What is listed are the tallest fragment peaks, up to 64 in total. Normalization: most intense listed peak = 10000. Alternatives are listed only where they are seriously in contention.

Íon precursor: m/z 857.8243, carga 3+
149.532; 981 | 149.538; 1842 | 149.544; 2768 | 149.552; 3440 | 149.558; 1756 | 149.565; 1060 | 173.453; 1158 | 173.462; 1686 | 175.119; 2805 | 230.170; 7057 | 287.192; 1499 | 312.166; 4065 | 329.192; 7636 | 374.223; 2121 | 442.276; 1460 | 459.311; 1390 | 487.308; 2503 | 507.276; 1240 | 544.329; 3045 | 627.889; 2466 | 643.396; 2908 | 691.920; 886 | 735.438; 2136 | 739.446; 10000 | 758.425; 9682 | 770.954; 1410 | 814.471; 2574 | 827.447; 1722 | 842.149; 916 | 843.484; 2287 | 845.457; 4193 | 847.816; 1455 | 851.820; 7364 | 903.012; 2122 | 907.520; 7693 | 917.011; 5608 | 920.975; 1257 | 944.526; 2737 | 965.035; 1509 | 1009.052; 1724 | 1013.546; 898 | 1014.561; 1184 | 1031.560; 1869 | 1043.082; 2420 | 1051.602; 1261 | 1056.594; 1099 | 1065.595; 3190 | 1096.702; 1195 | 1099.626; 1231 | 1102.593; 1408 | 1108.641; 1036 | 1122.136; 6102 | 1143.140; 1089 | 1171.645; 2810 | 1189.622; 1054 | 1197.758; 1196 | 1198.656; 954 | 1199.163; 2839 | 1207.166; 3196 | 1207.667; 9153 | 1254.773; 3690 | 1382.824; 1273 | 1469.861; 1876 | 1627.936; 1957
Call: (+229.16)-GSLGVDSVSASQGTK(+229.16)PSLLPGR (prob. 99%)
Theoretical neutral mass: 2570.4434 Da | Mass error: +3.0 ppm | Explained intensity: 76% | Cleavages seen: 19 of 21 | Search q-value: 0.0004
Interpreted peaks: 175.119 (y1), 230.170 (whole tag), 287.192 (b1), 312.166 (y3-NH3), 329.192 (y3), 374.223 (b2), 442.276 (y4), 459.311 (a3), 487.308 (b3), 544.329 (b4), 627.889 (y10++), 643.396 (b5), 691.920 (y11++), 735.438 (y12++), 739.446 (y7), 758.425 (b6), 770.954 (y13++), 814.471 (y14++), 827.447 (b7-H2O), 845.457 (b7), 851.820 (precursor-H2O+++), 907.520 (y16++), 917.011 (b15++), 944.526 (b8), 965.035 (y17++), 1009.052 (b17++), 1013.546 (b9-H2O), 1014.561 (y18++), 1031.560 (b9), 1043.082 (y19++), 1056.594 (b18-H2O++), 1065.595 (b18++), 1096.702 (y8), 1099.626 (y20++), 1102.593 (b10), 1122.136 (b19++), 1143.140 (y21++), 1189.622 (b11), 1197.758 (y9), 1199.163 (b21++), 1254.773 (y10), 1382.824 (y11), 1469.861 (y12), 1627.936 (y14)

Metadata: Organism: Homo sapiens. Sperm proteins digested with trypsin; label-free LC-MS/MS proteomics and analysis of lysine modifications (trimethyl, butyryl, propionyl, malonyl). Experimental condition: material: sperm from semen; clinical group: normal. enzyme=trypsin. These are HCD spectra acquired on Orbitrap Fusion.